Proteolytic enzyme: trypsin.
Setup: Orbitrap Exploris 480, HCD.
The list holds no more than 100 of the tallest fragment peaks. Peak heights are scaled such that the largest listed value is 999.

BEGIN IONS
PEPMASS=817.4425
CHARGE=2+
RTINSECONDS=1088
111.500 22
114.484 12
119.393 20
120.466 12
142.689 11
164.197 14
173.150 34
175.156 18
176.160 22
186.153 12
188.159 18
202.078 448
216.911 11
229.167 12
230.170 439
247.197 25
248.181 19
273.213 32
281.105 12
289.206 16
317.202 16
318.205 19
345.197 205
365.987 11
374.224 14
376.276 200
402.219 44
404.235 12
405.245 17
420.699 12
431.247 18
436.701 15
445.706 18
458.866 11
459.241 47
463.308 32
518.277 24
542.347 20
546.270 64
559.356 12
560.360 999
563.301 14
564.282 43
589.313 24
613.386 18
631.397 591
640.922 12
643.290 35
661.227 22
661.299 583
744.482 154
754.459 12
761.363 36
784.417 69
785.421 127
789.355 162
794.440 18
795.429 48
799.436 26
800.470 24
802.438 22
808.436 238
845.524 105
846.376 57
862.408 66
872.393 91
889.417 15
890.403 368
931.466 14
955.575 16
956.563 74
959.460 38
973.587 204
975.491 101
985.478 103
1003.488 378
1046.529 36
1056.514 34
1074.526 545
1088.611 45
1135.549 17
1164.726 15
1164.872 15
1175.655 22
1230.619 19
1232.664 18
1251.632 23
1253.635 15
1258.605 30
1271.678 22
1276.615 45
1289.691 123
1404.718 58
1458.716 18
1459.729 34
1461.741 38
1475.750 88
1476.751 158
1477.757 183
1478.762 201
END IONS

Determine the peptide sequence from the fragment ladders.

Precursor m/z 817.4425, charge 2+, neutral mass 1632.870 Da.

y series, read from the C-terminus, beginning at water plus a proton (19.018):
y1 376.276: +357.258 = K(+229.16)
y2 463.308: +87.032 = S
y3 560.360: +97.052 = P
y4 631.397: +71.037 = A
y5 744.482: +113.085 = L/I
y6 845.524: +101.042 = T
y7 973.587: +128.063 = Q
y8 1088.611: +115.024 = D
y9 1175.655: +87.044 = S
y10 1232.664: +57.009 = G
y11 1289.691: +57.027 = G
From the last y ion to the whole peptide (MH+): 344.19 = perhaps D, after taking off the terminal +229.16

Starting from a proton (1.007), the b series reads from the N-terminus:
b1 345.197: +344.190 = perhaps D, after taking off the terminal +229.16
b2 402.219: +57.022 = G
b3 459.241: +57.022 = G
b4 546.270: +87.029 = S
b5 661.299: +115.029 = D
b6 789.355: +128.056 = Q
b7 890.403: +101.048 = T
b8 1003.488: +113.085 = L/I
b9 1074.526: +71.038 = A
b11 1258.605: +184.079 = a mass that would fit P + S
Delta mass, final b ion to full peptide (MH+ minus water): 357.26 = K(+229.16)

The steps fix <gap 344.190>GGSDQTLAPSK[TMT6plex], where a mass stands for residues that they leave open. L = Leu or Ile.

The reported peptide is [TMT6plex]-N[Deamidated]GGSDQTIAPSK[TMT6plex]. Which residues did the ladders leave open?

[TMT6plex]-N[Deamidated] weighs 344.190, for the gap of 344.190.
Calculated mass 1632.872 Da; observed 1632.870 Da.

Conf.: high, 99%
Identified fragments: {"whole tag": 230.170, "a1+": 317.202, "b1+": 345.197, "a2+": 374.224, "y1+": 376.276, "b2+": 402.219, "a3+": 431.247, "b3+": 459.241, "y2+": 463.308, "a4+": 518.277, "y3-H2O+": 542.347, "b4+": 546.270, "y3+": 560.360, "y4-H2O+": 613.386, "y4+": 631.397, "b5-H2O+": 643.290, "b5+": 661.299, "y5+": 744.482, "a6+": 761.363, "b6+": 789.355, "parent-H2O++": 808.436, "y6+": 845.524, "a7+": 862.408, "b7-H2O+": 872.393, "b7+": 890.403, "y7-H2O+": 955.575, "y7-NH3+": 956.563, "y7+": 973.587, "a8+": 975.491, "b8-H2O+": 985.478, "b8+": 1003.488, "a9+": 1046.529, "b9-H2O+": 1056.514, "b9+": 1074.526, "y8+": 1088.611, "y9+": 1175.655, "a11+": 1230.619, "y10+": 1232.664, "b11+": 1258.605, "y11-H2O+": 1271.678, "y11+": 1289.691}